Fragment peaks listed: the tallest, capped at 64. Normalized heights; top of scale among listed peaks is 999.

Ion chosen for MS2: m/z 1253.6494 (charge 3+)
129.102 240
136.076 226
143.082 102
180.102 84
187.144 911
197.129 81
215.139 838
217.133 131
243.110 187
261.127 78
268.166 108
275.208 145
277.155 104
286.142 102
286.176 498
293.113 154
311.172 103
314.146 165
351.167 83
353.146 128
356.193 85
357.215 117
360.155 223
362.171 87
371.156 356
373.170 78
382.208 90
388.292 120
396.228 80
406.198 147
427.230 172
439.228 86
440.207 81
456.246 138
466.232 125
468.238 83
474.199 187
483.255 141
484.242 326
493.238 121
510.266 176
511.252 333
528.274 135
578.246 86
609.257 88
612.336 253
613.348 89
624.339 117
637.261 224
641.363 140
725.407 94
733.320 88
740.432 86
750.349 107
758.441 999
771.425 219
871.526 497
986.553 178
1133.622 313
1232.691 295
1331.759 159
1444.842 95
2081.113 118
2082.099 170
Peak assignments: y2 = 275.208, y3 = 388.292, y7 = 758.441, y8 = 871.526, y9 = 986.553, y10 = 1133.622, y11 = 1232.691, y12 = 1331.759, y13 = 1444.842, y18 = 2081.113, b2 = 215.139, b3 = 286.176, b4 = 357.215, b6 = 528.274, b7 = 641.363, y1-18 = 129.102, y7-18 = 740.432, b2-18 = 197.129, b3-18 = 268.166, b5-18 = 396.228, b6-18 = 510.266, b6-17 = 511.252, b7-17 = 624.339, a2 = 187.144, AA internal = 143.082, AGN internal = 243.110, IM[+15.9949] internal = 261.127, LY internal = 277.155, GDL internal = 286.142, YE internal = 293.113, AAGN internal = 314.146, AGNI internal = 356.193, PFD internal = 360.155, VFD internal = 362.171, PGSE internal = 371.156, TVGD internal = 373.170, LYE internal = 406.198, PFDN internal = 474.199, PGSEI internal = 484.242, PGSEIK internal = 612.336, PFDNY internal = 637.261, PFDNYL internal = 750.349, immonium Y = 136.076
Proposed peptide: TLAAGNITVGDLYEIM[+15.9949]PFDNYLVVFDLPGSEIKK
Conf.: 90%
Other contenders: n/a
Modified residues: oxidation on M16
Elemental formula: C173H268N38O53S
Calculated monoisotopic mass: 3757.9165 Da
Error: +2.6 ppm
Bonds covered: 15 of 33
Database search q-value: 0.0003
Protein: 5'-nucleotidase family protein (TDE_2257, Q73KG1)
Position in protein: 394-427
Organism: Treponema denticola
Measured neutral mass: 3757.926 Da
Residues the ladder does not order: T1-L2, G5-N6, T8-M16, P17-Y21, P28-E31

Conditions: Sample: Treponema denticola ATCC 35405. The sample: strain: ATCC 35405. The proteins had been digested by trypsin. Instrument: Q Exactive; fragmentation: HCD.